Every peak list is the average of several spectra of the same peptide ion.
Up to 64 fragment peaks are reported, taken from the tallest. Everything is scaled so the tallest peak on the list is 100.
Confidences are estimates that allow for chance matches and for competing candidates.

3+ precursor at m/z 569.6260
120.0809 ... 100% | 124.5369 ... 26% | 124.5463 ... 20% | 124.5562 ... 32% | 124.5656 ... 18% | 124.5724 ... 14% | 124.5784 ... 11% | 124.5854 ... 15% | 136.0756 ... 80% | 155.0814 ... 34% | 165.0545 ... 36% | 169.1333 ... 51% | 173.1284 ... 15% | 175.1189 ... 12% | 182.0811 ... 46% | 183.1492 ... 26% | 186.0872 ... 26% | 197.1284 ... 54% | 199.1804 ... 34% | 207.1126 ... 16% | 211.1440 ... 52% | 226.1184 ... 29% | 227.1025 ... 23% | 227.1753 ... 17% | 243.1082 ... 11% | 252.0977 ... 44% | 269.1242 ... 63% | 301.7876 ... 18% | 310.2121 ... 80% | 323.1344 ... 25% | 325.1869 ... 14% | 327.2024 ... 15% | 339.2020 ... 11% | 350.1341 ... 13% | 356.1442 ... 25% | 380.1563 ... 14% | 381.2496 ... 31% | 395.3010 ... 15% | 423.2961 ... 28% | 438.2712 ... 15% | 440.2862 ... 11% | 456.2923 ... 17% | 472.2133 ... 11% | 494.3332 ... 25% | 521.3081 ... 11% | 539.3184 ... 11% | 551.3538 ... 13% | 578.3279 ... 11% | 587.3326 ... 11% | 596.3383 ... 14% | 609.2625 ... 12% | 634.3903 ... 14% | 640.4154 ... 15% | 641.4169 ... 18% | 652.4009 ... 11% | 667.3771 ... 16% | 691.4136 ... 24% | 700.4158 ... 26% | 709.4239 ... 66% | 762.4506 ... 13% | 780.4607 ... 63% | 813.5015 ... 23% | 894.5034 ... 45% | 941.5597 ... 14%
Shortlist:
#1 LIAAAPTAVAPEESGFY: highly likely, 90%
Modifications: none | Chemical formula: C79H119N17O25 | Protein match: Thioredoxin/glutathione peroxidase BtuE (btuE, P06610) | Residues: 111-127 | Organism: Escherichia coli | Residues the ladder does not order: P6-A8, V9-F16
Fragment matches: {"immonium F": 120.0809, "immonium Y": 136.0756, "y1": 182.0811, "a2": 199.1804, "b2": 227.1753, "int(IAAA)": 327.2024, "int(AVAP)": 339.2020, "int(PEE)": 356.1442, "b5": 440.2862, "b8-H2O": 691.4136, "b8": 709.4239}

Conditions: Sample origin: Escherichia coli. Fragmentation type: HCD.